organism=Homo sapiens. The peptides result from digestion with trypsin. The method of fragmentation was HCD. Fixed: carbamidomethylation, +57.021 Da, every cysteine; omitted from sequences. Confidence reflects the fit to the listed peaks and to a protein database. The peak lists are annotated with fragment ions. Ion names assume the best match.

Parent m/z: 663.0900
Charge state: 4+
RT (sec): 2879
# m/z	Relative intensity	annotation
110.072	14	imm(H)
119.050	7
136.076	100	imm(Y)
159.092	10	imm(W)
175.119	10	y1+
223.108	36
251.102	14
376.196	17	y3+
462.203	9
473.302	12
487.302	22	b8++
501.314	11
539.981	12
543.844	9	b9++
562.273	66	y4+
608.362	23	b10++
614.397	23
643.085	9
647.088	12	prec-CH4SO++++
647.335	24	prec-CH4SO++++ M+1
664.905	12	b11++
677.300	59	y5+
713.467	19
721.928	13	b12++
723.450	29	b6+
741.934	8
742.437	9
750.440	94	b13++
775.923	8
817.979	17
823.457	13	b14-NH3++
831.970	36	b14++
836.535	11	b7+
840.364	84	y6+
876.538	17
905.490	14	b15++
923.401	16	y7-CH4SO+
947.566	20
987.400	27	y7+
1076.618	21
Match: KRPLLDLHIELNGYM(+15.99)YDWNSR
Posterior probability: 0.99
Mods: oxidation on M15 | Molecular formula: C119H181N33O34S | Monoisotopic mass: 2648.3169 Da | Matched intensity: 74% | Neutral mass: 2648.331 Da | Residues the ladder does not order: K1-D6, N19-S20